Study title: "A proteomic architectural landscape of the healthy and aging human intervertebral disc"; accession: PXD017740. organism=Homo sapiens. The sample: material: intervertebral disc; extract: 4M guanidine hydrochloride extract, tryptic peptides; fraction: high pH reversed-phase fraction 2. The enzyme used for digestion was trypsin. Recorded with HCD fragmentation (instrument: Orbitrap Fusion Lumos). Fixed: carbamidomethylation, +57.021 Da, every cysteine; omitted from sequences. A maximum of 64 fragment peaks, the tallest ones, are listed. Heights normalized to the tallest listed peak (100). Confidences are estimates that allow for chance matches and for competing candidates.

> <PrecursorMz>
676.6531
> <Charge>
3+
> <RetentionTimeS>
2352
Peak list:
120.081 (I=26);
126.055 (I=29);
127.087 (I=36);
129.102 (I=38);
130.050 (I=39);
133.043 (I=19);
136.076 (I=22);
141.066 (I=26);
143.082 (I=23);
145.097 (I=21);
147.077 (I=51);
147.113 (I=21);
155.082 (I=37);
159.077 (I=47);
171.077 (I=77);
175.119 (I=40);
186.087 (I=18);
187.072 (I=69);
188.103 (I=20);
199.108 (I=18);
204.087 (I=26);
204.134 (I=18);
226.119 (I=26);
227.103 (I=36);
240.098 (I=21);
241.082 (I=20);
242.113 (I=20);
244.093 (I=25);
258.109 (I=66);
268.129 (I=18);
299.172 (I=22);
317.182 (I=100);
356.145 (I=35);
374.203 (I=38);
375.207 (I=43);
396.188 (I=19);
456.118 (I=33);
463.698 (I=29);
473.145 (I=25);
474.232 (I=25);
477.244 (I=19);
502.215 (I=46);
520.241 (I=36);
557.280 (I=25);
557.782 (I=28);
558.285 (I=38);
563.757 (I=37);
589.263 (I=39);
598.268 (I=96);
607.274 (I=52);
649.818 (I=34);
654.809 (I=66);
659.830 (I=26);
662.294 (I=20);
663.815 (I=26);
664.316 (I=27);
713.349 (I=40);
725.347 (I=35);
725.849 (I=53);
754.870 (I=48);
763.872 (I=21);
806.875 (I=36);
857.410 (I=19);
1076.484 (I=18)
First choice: CREQQSHLSSIVTPEEQ
Estimated confidence: 99%
Mods: only the fixed ones
Formula: C82H134N26O32S
Intensity explained: 33%
Cleavages seen: 8 of 16
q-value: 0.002
Taxon: Homo sapiens
Peak identities:
- 130.050: y1-NH3
- 133.043: a1
- 147.077: y1
- 258.109: y2-H2O
- 356.145: PEE internal
- 463.698: b7(2+)
- 502.215: y4
- 520.241: b8(2+)
- 563.757: b9(2+)
- 598.268: b10-H2O(2+)
- 607.274: b10(2+)
- 654.809: b11-H2O(2+)
- 663.815: b11(2+)
- 664.316: b11(2+) M+1
- 713.349: b12(2+)
- 754.870: b13-H2O(2+)
- 763.872: b13(2+)